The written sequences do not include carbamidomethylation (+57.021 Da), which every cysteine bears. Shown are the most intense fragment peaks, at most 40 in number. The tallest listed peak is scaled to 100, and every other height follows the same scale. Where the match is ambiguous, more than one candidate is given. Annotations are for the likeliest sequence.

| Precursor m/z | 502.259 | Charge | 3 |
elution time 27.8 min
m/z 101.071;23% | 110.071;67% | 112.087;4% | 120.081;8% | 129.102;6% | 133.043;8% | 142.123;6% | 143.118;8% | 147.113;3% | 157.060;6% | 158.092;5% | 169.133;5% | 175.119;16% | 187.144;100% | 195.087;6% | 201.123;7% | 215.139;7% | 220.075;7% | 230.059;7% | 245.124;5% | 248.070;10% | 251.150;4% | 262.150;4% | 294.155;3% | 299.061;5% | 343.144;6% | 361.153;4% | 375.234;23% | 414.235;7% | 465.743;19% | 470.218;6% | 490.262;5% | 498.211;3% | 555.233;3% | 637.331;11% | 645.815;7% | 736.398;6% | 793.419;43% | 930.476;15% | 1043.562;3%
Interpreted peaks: 175.12 = y1+ +R, 262.15 = y2+ +S, 375.23 = y3+ +L, 490.26 = y4+ +D, 637.33 = y5+ +F, 736.40 = y6+ +V, 793.42 = y7+ +G, 930.48 = y8+ +H, 465.74 = y8++, 1043.56 = y9+ +L, 645.82 = y11++ +CS, 215.14 = b2+ +TL, 158.09 = y1-NH3+, 245.12 = y2-NH3+, 187.14 = a2+, 195.09 = int HG, 201.12 = int SL, 220.08 = int CS-CO, 230.06 = int CS-H2O, 248.07 = int CS, 251.15 = int LH, 294.16 = int HGV, 343.14 = int LCS-H2O, 361.15 = int LCS, 498.21 = int CSLH, 110.07 = Imm-H, 112.09 = Imm-R-NH3, 120.08 = Imm-F, 133.04 = Imm-C(cam)
Rank 1: TLCSLHGVFDLSR
Reliability: 99%
Monoisotopic mass: 1503.7504 Da | Intensity explained: 84% | Cleavages seen: 10 of 12 | Organism: Homo sapiens | Neutral mass: 1503.755 Da

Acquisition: The sample was sourced from Homo sapiens. Recorded for this sample: material: normal palmar fascia explant tissue; clinical group: normal (carpal tunnel surgery control). Digestion was done with trypsin. Measurements were performed with Q Exactive as the instrument.